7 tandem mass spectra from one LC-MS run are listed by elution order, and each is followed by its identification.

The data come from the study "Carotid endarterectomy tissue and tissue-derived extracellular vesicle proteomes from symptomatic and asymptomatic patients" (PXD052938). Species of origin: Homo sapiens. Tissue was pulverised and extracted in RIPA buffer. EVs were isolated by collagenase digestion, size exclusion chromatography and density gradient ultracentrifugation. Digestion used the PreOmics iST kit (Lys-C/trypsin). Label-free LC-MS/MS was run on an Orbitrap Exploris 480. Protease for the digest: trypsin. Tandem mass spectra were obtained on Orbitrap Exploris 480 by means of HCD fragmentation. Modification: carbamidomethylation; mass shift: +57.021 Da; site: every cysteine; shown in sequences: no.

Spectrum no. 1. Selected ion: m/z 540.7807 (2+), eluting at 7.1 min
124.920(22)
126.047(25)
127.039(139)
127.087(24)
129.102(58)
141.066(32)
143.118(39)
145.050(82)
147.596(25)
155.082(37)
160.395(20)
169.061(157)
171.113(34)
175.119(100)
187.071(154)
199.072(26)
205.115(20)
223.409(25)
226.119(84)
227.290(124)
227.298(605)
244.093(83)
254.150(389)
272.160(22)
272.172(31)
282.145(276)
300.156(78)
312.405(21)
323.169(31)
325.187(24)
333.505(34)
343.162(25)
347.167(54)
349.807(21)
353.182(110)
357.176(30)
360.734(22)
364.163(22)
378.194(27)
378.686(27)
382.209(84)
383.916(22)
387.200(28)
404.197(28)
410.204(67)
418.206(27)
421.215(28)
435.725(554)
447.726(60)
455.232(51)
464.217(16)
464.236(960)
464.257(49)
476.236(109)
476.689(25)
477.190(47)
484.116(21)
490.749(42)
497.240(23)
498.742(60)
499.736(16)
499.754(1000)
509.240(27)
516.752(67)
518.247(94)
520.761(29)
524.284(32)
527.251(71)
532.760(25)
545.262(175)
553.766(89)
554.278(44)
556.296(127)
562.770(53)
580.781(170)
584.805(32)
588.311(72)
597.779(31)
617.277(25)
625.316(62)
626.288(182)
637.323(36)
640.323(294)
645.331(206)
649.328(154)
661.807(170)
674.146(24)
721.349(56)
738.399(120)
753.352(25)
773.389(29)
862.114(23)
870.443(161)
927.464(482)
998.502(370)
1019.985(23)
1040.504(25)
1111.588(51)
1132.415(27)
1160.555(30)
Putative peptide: DGAVLAGNHAR
Posterior probability: 85%
Close rivals: another sequence or form, 15%
Fragment ions:
- 175.119: y1+
- 244.093: b3+
- 343.162: b4+
- 418.206: b9++
- 554.278: y5+
- 625.316: y6+
- 738.399: y7+

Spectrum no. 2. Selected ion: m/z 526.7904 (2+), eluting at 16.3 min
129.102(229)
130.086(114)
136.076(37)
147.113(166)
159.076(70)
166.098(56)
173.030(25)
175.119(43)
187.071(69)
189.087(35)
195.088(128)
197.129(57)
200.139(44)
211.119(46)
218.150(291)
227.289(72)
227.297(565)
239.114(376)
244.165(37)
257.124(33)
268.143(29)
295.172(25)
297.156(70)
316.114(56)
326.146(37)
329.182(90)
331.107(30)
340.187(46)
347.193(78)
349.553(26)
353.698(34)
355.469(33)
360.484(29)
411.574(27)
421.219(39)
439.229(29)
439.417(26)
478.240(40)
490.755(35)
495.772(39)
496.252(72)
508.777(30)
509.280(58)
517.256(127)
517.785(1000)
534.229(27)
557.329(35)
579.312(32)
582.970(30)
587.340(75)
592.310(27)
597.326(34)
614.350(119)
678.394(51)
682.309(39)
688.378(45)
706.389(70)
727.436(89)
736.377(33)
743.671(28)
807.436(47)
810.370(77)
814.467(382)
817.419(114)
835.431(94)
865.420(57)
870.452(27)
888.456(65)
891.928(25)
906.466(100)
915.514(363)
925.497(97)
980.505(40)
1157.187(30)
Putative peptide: HTSLGPLEAK
Posterior probability: 99%
Fragment ions:
- 129.102: y1-H2O+
- 130.086: y1-NH3+
- 147.113: y1+
- 189.087: internal TS
- 200.139: y2-H2O+
- 211.119: a2+
- 218.150: y2+
- 239.114: b2+
- 297.156: b6++
- 326.146: b3+
- 329.182: y3-H2O+
- 340.187: internal PLE
- 347.193: y3+
- 353.698: b7++
- 421.219: b4-H2O+
- 439.229: b4+
- 478.240: b5-H2O+
- 496.252: b5+
- 517.785: precursor-H2O++
- 557.329: y5+
- 597.326: y6-NH3+
- 614.350: y6+
- 678.394: a7+
- 688.378: b7-H2O+
- 706.389: b7+
- 727.436: y7+
- 807.436: a8+
- 814.467: y8+
- 817.419: b8-H2O+
- 835.431: b8+
- 888.456: b9-H2O+
- 906.466: b9+
- 915.514: y9+

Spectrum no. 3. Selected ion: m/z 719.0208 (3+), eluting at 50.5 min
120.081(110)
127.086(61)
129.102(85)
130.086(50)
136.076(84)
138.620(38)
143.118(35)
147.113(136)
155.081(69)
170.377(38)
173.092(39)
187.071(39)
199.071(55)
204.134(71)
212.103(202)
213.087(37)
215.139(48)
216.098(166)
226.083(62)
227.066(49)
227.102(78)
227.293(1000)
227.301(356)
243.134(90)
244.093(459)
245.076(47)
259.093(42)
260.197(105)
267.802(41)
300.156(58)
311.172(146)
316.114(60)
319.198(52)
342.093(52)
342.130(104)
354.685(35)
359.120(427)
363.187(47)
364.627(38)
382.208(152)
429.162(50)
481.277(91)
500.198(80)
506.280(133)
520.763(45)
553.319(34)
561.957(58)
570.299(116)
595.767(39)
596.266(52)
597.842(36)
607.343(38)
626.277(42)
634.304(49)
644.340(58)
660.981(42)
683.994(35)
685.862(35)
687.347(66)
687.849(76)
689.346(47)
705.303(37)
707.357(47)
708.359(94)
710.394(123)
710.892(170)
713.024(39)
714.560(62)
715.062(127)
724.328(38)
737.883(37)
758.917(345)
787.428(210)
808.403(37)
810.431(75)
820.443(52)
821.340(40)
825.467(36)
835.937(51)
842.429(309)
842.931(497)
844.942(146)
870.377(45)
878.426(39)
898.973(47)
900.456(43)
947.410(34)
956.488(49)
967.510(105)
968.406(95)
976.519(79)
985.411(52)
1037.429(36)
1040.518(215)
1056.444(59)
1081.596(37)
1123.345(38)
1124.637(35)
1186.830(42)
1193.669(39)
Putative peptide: NEDIPNVAVYPHNGM[+15.9949]IDLK
Posterior probability: 90%
Fragment ions:
- 129.102: y1-H2O+
- 130.086: y1-NH3+
- 136.076: imm(Y)
- 147.113: y1+
- 216.098: a2+
- 226.083: b2-H2O+
- 227.066: b2-NH3+
- 244.093: b2+
- 260.197: y2+
- 311.172: internal PNV
- 342.093: b3-NH3+
- 359.120: b3+
- 382.208: internal PNVA
- 481.277: internal PNVAV
- 520.763: y9++
- 644.340: internal PNVAVY
- 687.347: y12++
- 687.849: y12++ iso1
- 713.024: precursor-H2O+++
- 810.431: y15-CH4SO++
- 842.429: y15++
- 842.931: y15++ iso1
- 898.973: y16++
- 956.488: y17++
- 976.519: y9-CH4SO+
- 1040.518: y9+

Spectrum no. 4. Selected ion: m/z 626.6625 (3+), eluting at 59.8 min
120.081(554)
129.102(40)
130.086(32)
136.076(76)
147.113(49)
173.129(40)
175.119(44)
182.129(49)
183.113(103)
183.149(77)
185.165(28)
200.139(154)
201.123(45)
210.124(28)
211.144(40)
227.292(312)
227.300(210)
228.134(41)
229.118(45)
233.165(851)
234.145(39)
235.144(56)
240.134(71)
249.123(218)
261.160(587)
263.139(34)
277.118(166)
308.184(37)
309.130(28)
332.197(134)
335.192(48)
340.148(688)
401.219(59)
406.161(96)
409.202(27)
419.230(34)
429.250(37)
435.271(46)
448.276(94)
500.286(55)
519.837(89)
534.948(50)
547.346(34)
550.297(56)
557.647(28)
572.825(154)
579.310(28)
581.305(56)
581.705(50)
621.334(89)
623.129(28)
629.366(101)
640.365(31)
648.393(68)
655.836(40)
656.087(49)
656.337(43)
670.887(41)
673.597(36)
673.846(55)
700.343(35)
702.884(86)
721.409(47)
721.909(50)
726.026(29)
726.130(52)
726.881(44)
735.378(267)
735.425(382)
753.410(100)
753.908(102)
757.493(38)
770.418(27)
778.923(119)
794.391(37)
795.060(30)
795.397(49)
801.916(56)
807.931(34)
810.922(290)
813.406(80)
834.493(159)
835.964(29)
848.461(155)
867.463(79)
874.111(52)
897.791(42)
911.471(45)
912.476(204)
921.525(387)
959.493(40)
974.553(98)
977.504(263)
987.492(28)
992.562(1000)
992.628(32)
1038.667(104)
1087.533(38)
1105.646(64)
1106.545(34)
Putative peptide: GSLDTM[+15.9949]LGLLQSDLSRR
Posterior probability: 90%
Fragment ions:
- 175.119: y1+
- 240.134: b3-H2O+
- 572.825: y10++
- 629.366: y11++
- 670.887: y12-CH4SO++
- 702.884: y12++
- 721.409: y13-CH4SO++
- 721.909: y13-CH4SO++ iso1
- 753.410: y13++
- 753.908: y13++ iso1
- 778.923: y14-CH4SO++
- 801.916: y14-H2O++
- 810.922: y14++
- 867.463: y15++
Looks chimeric with: FLASVSTVLTSK [z=2] - y1+ 147.113, y2+ 234.145, b2+ 261.160, b3+ 332.197, y3+ 335.192, b4+ 419.230, y4+ 448.276, y5+ 547.346, y6+ 648.393, y7+ 735.425, y8+ 834.493, y9+ 921.525, y10+ 992.562, y11+ 1105.646

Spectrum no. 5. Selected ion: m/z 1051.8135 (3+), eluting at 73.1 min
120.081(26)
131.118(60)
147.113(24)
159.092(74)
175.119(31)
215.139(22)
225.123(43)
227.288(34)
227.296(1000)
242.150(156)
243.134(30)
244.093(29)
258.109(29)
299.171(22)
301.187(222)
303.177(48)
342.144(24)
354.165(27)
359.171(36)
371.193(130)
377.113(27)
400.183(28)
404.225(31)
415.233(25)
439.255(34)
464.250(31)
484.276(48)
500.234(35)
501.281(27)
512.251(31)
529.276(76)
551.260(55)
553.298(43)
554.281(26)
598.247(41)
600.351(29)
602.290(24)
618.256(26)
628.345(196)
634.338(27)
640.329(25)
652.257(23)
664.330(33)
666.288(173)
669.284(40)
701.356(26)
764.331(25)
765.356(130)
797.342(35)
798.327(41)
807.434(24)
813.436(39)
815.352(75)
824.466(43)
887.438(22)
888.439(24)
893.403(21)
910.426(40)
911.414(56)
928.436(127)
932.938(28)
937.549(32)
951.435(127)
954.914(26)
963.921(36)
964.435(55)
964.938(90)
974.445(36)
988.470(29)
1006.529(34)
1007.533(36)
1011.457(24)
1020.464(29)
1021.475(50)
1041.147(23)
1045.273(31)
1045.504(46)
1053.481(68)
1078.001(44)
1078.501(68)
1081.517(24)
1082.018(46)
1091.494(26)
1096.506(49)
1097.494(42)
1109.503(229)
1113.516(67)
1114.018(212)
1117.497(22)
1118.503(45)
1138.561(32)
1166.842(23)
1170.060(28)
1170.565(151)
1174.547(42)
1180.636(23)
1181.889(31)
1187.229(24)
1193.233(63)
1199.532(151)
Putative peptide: QSVGNEAEIWLGLNDM[+15.9949]AAEGTWVDM[+15.9949]TGAR
Posterior probability: 90%
Fragment ions:
- 159.092: imm(W)
- 175.119: y1+
- 258.109: internal AEG
- 303.177: y3+
- 377.113: internal NDM[+15.9949]
- 400.183: internal VGNE
- 404.225: y4+
- 551.260: y5+
- 598.247: b6-NH3+
- 602.290: y6-CH4SO+
- 666.288: y6+
- 669.284: b7-NH3+
- 701.356: y7-CH4SO+
- 764.331: y14++
- 765.356: y7+
- 797.342: b8-H2O+
- 798.327: b8-NH3+
- 815.352: b8+
- 887.438: y8-CH4SO+
- 888.439: y8-CH4SO+ iso1
- 910.426: b9-H2O+
- 911.414: b9-NH3+
- 928.436: b9+
- 951.435: y8+
- 954.914: y18-H2O++
- 963.921: y18++
- 1011.457: y19-H2O++
- 1020.464: y19++
- 1045.504: y10-CH4SO+
- 1091.494: y10-H2O+
- 1096.506: b10-H2O+
- 1097.494: b10-NH3+
- 1109.503: y10+
- 1174.547: y11-CH4SO+
Looks chimeric with: LQELESLIANLGTGDEM[+15.9949]VTDQAFEDRLK [z=3] - y1+ 147.113, b2+ 242.150, b3+ 371.193, b4+ 484.276, y6+ 807.434, b7+ 813.436, y8+ 1006.529

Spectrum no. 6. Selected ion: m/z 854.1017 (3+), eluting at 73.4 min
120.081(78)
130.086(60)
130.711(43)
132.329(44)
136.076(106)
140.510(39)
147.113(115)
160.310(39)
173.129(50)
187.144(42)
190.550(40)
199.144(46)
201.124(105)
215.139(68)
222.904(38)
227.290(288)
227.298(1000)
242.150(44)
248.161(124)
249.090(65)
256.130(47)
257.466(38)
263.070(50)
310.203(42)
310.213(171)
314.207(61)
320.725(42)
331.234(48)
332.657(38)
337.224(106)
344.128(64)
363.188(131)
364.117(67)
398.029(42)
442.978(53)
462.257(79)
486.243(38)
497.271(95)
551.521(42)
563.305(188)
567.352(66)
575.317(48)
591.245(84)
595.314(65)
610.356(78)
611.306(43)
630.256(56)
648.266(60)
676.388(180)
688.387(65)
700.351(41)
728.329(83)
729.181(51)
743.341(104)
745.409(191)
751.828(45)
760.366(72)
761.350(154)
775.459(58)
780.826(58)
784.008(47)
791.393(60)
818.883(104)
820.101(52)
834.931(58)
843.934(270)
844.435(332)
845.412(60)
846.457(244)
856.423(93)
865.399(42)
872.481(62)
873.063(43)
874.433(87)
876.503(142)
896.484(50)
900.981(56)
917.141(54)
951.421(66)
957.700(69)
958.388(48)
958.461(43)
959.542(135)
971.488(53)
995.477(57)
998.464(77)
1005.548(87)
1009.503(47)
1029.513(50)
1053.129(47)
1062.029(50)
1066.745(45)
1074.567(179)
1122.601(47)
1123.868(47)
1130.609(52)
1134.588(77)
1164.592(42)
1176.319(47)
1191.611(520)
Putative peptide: LTLVCESAPGPITM[+15.9949]DLTGDLEALK
Posterior probability: 90%
Fragment ions:
- 130.086: y1-NH3+
- 147.113: y1+
- 187.144: a2+
- 215.139: b2+
- 256.130: internal SAP
- 310.213: b3-H2O+
- 314.207: y3-NH3+
- 331.234: y3+
- 364.117: internal TM[+15.9949]D
- 611.306: y11++
- 688.387: y6+
- 745.409: y7+
- 834.931: y16-H2O++
- 843.934: y16++
- 844.435: y16++ iso1
- 846.457: y8+
- 856.423: b8-H2O+
- 874.433: b8+
- 959.542: y9+
- 971.488: b9+
- 1074.567: y10+

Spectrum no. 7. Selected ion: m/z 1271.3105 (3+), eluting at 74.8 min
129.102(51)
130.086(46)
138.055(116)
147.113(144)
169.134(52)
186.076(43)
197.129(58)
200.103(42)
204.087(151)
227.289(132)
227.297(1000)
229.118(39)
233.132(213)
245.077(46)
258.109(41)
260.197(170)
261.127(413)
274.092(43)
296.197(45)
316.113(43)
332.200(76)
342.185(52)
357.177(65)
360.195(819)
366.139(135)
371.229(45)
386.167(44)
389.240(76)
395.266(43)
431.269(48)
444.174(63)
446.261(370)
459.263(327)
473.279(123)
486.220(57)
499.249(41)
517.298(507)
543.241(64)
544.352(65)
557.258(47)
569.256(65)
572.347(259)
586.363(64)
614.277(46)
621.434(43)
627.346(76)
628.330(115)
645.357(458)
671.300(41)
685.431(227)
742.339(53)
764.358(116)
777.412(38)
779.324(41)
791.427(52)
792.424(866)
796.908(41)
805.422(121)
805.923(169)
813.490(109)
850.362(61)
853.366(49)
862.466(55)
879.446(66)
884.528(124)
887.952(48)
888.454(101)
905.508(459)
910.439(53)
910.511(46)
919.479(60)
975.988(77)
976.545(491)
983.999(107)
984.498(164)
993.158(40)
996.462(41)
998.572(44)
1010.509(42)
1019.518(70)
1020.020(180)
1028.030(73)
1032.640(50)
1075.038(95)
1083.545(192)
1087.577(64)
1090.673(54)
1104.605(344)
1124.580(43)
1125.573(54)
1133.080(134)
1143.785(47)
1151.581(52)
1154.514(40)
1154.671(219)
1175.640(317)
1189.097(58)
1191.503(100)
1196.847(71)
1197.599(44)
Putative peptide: M[+15.9949]LVVLLQANRDPDAGIDEAQVEQDAQALFQAGELK
Posterior probability: 99%
Fragment ions:
- 129.102: y1-H2O+
- 130.086: y1-NH3+
- 147.113: y1+
- 197.129: b2-CH4SO+
- 200.103: internal QA
- 229.118: internal ID
- 233.132: a2+
- 245.077: internal DE
- 258.109: internal EQ
- 260.197: y2+
- 261.127: b2+
- 296.197: b3-CH4SO+
- 316.113: internal DEA
- 332.200: a3+
- 342.185: b3-H2O+
- 357.177: internal QVE
- 360.195: b3+
- 371.229: y3-H2O+
- 386.167: internal DAQA
- 389.240: y3+
- 395.266: b4-CH4SO+
- 431.269: a4+
- 444.174: internal DEAQ
- 446.261: y4+
- 459.263: b4+
- 517.298: y5+
- 544.352: a5+
- 569.256: internal PDAGID
- 572.347: b5+
- 621.434: b6-CH4SO+
- 627.346: y6-H2O+
- 628.330: y6-NH3+
- 645.357: y6+
- 685.431: b6+
- 792.424: y7+
- 796.908: b15-NH3++
- 805.422: b15++
- 805.923: b15++ iso1
- 813.490: b7+
- 879.446: y16-NH3++
- 884.528: b8+
- 887.952: y16++
- 888.454: y16++ iso1
- 905.508: y8+
- 919.479: b17++
- 976.545: y9+
- 983.999: b18++
- 984.498: b18++ iso1
- 998.572: b9+
- 1010.509: b19-H2O++
- 1019.518: b19++
- 1075.038: b20-NH3++
- 1083.545: b20++
- 1087.577: y10-NH3+
- 1090.673: b10-CH4SO+
- 1104.605: y10+
- 1133.080: b21++
- 1151.581: y32+++
- 1154.671: b10+
- 1175.640: y11+
- 1189.097: b22-NH3++
- 1197.599: b22++